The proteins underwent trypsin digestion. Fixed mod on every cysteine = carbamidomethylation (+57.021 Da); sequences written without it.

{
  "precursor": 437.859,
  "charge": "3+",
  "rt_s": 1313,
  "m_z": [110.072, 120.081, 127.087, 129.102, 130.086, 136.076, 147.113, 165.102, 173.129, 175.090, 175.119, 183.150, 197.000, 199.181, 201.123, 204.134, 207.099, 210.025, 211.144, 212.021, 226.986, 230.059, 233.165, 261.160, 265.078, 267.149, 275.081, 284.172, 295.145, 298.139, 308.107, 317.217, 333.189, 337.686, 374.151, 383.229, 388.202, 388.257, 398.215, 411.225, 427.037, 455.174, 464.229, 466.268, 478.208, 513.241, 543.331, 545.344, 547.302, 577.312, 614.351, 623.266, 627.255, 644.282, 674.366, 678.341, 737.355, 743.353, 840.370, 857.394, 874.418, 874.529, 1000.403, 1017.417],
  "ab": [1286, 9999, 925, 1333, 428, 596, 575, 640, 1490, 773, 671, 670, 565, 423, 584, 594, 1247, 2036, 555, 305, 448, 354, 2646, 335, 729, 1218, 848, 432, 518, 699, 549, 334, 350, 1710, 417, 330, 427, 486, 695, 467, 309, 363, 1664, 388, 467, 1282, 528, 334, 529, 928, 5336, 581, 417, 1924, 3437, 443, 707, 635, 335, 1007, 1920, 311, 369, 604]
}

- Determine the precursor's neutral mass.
  Taking the proton mass 1.00728 off the m/z and then multiplying by 3 gives 1310.555 Da.

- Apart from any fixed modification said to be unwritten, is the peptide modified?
  No reportable modification.

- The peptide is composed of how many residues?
  Length: 10 residues.

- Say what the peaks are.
  110.072: immonium H
120.081: immonium F
129.102: y1-18
130.086: y1-17
147.113: y1
267.149: a2
284.172: y2
295.145: b2
374.151: CNV internal
398.215: y3
455.174: b3
513.241: y4
627.255: y5-17
644.282: y5
743.353: y6
840.370: y7-17
857.394: y7
1000.403: y8-17
1017.417: y8

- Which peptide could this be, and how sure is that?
  FFCNVMDNHK
P(correct): 99%
Alternative assignments: none found

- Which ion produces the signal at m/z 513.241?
  The peak at m/z 513.241 comes from y4, that is, the last 4 residues (DNHK), charge 1+.